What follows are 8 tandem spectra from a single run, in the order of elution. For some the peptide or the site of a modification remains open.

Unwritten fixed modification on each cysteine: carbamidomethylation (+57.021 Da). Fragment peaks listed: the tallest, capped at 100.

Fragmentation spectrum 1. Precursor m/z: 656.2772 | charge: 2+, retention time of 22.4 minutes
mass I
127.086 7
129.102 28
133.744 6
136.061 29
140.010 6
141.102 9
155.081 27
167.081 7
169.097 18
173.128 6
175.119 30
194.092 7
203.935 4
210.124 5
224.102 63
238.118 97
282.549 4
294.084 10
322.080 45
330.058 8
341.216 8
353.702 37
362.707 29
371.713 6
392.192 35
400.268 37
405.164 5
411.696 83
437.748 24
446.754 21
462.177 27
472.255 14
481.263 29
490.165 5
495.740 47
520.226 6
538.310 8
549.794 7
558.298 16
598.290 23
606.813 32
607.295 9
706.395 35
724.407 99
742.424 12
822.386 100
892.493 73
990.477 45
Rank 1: GPS(ph)PAPASS(ph)PKR
Confidence in the match: fair
Other candidates: GPS(ph)PAPAS(ph)SPKR - speculative
Localization is not certain.
Fragment matches for the first candidate:
- a2, 127.086
- internal-PA-28, 141.102
- b2, 155.081
- internal-PA, 169.097
- y1, 175.119
- b3-98, 224.102
- a3, 294.084
- b3, 322.080
- y7-98(2+), 362.707
- b5-98, 392.192
- y3, 400.268
- y7(2+), 411.696
- y9-98(2+), 446.754
- a5, 462.177
- b5, 490.165
- y9(2+), 495.740
- b11-98(2+), 520.226
- parent-98(2+), 607.295
- y7-98, 724.407
- y7, 822.386
- y9-98, 892.493
- y9, 990.477

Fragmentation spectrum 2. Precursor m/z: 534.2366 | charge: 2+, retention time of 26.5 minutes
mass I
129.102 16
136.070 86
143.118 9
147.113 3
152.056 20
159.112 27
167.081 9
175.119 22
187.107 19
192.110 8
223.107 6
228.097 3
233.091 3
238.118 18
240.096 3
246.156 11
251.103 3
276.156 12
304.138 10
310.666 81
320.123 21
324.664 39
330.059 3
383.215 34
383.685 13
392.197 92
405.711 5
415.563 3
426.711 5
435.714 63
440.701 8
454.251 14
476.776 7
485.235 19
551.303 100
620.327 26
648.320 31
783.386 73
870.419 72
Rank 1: VSYS(ph)PAHAR
Confidence in the match: firm
Fragment matches:
- a2, 159.112
- y1, 175.119
- b2, 187.107
- internal-SY-28, 223.107
- internal-SY-18, 233.091
- y2, 246.156
- internal-SY, 251.103
- y5(2+), 276.156
- y6-98(2+), 310.666
- y3, 383.215
- y7-98(2+), 392.197
- y8-98(2+), 435.714
- y4, 454.251
- y5, 551.303
- y6-98, 620.327
- y7-98, 783.386
- y8-98, 870.419

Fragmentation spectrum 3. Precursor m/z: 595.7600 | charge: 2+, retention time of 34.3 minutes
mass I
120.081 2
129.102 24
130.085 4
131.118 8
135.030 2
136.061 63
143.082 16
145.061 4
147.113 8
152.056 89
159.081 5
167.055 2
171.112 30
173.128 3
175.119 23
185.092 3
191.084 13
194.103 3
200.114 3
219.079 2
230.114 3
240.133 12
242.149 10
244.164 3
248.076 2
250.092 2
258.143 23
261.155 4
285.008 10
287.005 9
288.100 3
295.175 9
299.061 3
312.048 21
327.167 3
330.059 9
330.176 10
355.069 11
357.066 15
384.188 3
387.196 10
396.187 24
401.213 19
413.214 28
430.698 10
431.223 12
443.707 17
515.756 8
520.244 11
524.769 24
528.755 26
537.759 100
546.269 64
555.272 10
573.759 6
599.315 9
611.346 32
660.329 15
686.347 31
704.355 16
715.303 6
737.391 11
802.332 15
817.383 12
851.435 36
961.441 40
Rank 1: IGSMSSVTS(ph)NK
Confidence in the match: fair
Other candidates: IGSMSSVT(ph)SNK - speculative
Localization is not certain.
Fragment matches for the first candidate:
- y1-18, 129.102
- y1-17, 130.085
- y1, 147.113
- b2, 171.112
- b3-18, 240.133
- b3, 258.143
- y2, 261.155
- y3-98, 330.176
- y4-98, 431.223
- y7-98, 704.355
- y6, 715.303
- y7, 802.332

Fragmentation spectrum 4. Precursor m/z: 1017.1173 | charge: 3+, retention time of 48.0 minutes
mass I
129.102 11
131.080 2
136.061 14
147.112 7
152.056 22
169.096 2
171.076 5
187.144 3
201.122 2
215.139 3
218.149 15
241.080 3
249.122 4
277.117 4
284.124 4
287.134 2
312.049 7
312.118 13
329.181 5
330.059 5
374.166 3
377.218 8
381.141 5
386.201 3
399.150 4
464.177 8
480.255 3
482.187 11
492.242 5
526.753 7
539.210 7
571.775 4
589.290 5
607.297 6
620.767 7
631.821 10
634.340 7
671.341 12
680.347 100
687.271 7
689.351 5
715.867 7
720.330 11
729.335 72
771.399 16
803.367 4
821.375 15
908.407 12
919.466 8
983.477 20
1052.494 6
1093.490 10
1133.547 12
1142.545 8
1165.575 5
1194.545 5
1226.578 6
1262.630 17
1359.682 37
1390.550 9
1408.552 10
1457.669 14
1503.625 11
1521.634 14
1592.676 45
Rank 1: (pyro)-QEASTGQSPEDHASLAPPLS(ph)PDHSSLEAK
Confidence in the match: firm
Fragment matches:
- y1-18, 129.102
- y1, 147.112
- internal-AP, 169.096
- y2-17, 201.122
- y2, 218.149
- b2, 241.080
- a3, 284.124
- internal-TGQ, 287.134
- b3, 312.118
- y3-18, 329.181
- internal-STGQ, 374.166
- b4-18, 381.141
- y7(2+), 386.201
- b4, 399.150
- b5-18, 482.187
- y9(2+), 492.242
- y10-98(2+), 526.753
- b6-18, 539.210
- y12-98(2+), 631.821
- y6, 634.340
- y13-98(2+), 680.347
- internal-PPLS(ph)PD, 687.271
- y14-98(2+), 715.867
- y13-18(2+), 720.330
- y13(2+), 729.335
- y7, 771.399
- y9, 983.477
- y10-98, 1052.494
- y11-98, 1165.575
- y24-98(2+), 1226.578
- y12-98, 1262.630
- y13-98, 1359.682
- b14-18, 1390.550
- b14, 1408.552
- y13, 1457.669
- b15-18, 1503.625
- b15, 1521.634
- b16, 1592.676

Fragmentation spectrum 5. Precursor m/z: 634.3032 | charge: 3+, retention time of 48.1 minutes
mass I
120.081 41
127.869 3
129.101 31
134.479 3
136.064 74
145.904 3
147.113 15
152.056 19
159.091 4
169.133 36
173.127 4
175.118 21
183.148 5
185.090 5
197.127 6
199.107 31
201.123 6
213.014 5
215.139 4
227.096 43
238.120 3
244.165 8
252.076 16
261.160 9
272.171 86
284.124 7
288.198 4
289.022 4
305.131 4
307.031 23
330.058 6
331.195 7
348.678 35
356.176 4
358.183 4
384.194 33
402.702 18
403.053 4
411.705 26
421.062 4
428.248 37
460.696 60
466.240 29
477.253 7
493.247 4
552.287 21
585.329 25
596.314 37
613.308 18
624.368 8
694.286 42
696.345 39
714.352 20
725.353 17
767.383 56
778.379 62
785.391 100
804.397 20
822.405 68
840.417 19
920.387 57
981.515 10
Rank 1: HSQLFTAPVPEGPTS(ph)PR
Confidence in the match: fair
Other candidates: HSQLFTAPVPEGPT(ph)SPR - speculative
Localization is not certain.
Fragment matches for the first candidate:
- F immonium, 120.081
- internal-PV-28, 169.133
- y1, 175.118
- internal-PV, 197.127
- internal-PT, 199.107
- internal-LF, 261.160
- y2, 272.171
- internal-PEG, 284.124
- b6-18(2+), 348.678
- b7-18(2+), 384.194
- y8-98(2+), 411.705
- y8(2+), 460.696
- b4, 466.240
- y6-98, 596.314
- b5, 613.308
- y6, 694.286
- b6-18, 696.345
- b6, 714.352
- y7-98, 725.353
- b7-18, 767.383
- b7, 785.391
- y8-98, 822.405
- y8, 920.387
- b9, 981.515

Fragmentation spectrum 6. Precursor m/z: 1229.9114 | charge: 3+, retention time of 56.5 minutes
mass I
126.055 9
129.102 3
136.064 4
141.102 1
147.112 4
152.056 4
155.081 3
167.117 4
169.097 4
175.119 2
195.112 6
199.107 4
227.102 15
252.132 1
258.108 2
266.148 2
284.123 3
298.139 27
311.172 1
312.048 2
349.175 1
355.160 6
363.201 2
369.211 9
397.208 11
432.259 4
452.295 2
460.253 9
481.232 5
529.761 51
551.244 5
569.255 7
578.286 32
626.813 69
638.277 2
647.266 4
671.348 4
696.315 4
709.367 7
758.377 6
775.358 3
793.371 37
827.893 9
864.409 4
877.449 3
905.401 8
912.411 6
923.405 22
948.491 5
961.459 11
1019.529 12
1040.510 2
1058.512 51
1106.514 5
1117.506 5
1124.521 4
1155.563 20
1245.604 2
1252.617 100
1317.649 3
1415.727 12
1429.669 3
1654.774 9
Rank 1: DGLGPEPQEPPPGPPPS(ph)PAAAPEAVPPPPAPPSYSDK
Confidence in the match: good
Fragment matches:
- y1-18, 129.102
- internal-PA-28, 141.102
- y1, 147.112
- internal-GP, 155.081
- internal-PP-28, 167.117
- internal-PA, 169.097
- internal-PP, 195.112
- internal-PE-28, 199.107
- internal-PE, 227.102
- internal-PPG, 252.132
- internal-QE, 258.108
- internal-PPA, 266.148
- internal-GPE, 284.123
- internal-APE, 298.139
- internal-PAAA, 311.172
- y3, 349.175
- internal-EPQ, 355.160
- internal-PPPA, 363.201
- internal-LGPE, 397.208
- internal-PPPPA, 460.253
- y9(2+), 481.232
- y10(2+), 529.761
- b6-18, 551.244
- b6, 569.255
- y11(2+), 578.286
- y12(2+), 626.813
- internal-PPSYSD, 647.266
- y6, 696.315
- y7-18, 775.358
- y7, 793.371
- y8, 864.409
- b9-18, 905.401
- b9, 923.405
- y9, 961.459
- y10-18, 1040.510
- y10, 1058.512
- b11, 1117.506
- y11, 1155.563
- y12, 1252.617

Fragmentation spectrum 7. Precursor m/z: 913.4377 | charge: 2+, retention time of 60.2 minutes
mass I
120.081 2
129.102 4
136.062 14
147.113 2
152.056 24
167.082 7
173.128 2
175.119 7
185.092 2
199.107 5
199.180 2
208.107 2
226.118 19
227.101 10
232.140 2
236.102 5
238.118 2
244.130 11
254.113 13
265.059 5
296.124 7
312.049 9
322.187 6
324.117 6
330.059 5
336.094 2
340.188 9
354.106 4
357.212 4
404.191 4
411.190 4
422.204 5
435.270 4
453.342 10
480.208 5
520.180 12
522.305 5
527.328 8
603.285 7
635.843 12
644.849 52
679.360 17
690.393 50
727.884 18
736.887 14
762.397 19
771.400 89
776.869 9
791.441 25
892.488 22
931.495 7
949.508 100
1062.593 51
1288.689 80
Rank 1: VSSPS(ph)PELGTTPASIFR
Confidence in the match: fair
Other candidates: VSS(ph)PSPELGTTPASIFR - speculative
Localization is not certain.
Fragment matches for the first candidate:
- F immonium, 120.081
- internal-SP-18, 167.082
- y1, 175.119
- internal-SP, 185.092
- internal-TP, 199.107
- internal-PE, 227.101
- internal-PS(ph), 265.059
- y2, 322.187
- internal-PEL, 340.188
- y3, 435.270
- b5-18, 520.180
- y4, 522.305
- y12-18(2+), 635.843
- y12(2+), 644.849
- y13-98(2+), 679.360
- y6, 690.393
- y14-98(2+), 727.884
- y15-98(2+), 771.400
- y14(2+), 776.869
- y7, 791.441
- y8, 892.488
- y9-18, 931.495
- y9, 949.508
- y10, 1062.593
- y12, 1288.689

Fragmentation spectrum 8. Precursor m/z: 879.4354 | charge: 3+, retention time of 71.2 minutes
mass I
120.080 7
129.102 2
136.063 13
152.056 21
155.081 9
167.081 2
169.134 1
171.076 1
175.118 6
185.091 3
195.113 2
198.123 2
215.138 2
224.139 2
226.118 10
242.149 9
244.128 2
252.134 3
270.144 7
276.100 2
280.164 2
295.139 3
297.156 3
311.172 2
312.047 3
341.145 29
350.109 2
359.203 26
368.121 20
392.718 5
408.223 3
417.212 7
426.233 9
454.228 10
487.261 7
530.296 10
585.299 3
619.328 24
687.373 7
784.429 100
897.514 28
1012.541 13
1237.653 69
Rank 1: S(ph)TVFLSVGAIEGSAPGADLPSLQPSR
Confidence in the match: fair
Other candidates: ST(ph)VFLSVGAIEGSAPGADLPSLQPSR - speculative
Localization is not certain.
Fragment matches for the first candidate:
- F immonium, 120.080
- internal-PG, 155.081
- internal-PS-18, 167.081
- b2-98, 171.076
- y1, 175.118
- internal-PS, 185.091
- internal-QP-28, 198.123
- internal-QP, 226.118
- internal-LQ, 242.149
- internal-SVG, 244.128
- b3-98, 270.144
- internal-APGA, 297.156
- internal-PGAD, 341.145
- b3-18, 350.109
- y3, 359.203
- b3, 368.121
- y7(2+), 392.718
- b4-98, 417.212
- internal-PSLQ, 426.233
- internal-PGADL, 454.228
- y4, 487.261
- b5-98, 530.296
- y12(2+), 619.328
- y6, 687.373
- y7, 784.429
- y8, 897.514
- y9, 1012.541
- y12, 1237.653

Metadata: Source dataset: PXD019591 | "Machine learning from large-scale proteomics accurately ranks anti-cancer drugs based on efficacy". Origin (species): Homo sapiens. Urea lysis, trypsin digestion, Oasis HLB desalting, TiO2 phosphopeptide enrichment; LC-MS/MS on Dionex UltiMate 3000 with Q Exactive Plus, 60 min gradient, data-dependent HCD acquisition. Digestion was done with trypsin. The spectra were recorded on Q Exactive Plus.